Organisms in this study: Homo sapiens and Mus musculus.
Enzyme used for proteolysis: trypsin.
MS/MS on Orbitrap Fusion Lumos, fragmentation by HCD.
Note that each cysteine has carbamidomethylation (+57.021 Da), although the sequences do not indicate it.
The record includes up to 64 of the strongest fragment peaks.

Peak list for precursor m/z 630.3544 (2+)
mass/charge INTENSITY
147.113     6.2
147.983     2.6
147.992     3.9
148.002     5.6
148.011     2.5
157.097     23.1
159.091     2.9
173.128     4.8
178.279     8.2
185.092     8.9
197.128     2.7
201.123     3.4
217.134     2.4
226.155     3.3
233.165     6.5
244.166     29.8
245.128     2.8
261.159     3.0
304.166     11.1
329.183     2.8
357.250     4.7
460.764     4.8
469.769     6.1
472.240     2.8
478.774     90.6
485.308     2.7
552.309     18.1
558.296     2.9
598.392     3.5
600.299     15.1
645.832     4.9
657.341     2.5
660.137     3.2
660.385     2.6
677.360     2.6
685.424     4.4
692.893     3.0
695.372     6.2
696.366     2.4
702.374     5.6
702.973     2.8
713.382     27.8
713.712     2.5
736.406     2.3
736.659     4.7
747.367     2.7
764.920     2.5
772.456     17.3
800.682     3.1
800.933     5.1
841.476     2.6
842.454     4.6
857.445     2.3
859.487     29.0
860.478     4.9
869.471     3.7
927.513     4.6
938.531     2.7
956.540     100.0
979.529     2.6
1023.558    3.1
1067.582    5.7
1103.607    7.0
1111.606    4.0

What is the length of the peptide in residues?
Residues: 11.

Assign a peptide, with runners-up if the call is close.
{"(carb)-LFPSSSLQIPK": "probable"}

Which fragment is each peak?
{"y1": 147.113, "b1": 157.097, "int(SL-CO)": 173.128, "int(PS)": 185.092, "int(SL)": 201.123, "int(FP-CO)": 217.134, "y2-H2O": 226.155, "y2": 244.166, "int(FP)": 245.128, "b2": 304.166, "int(SLQ)": 329.183, "y3": 357.250, "y9-H2O^2+": 469.769, "int(PSSSL)": 472.240, "y9^2+": 478.774, "y4": 485.308, "y10^2+": 552.309, "y5": 598.392, "int(PSSSLQ)": 600.299, "y6": 685.424, "y7": 772.456, "y8-H2O": 841.476, "y8-NH3": 842.454, "y8": 859.487, "y9-H2O": 938.531, "y9": 956.540, "y10": 1103.607}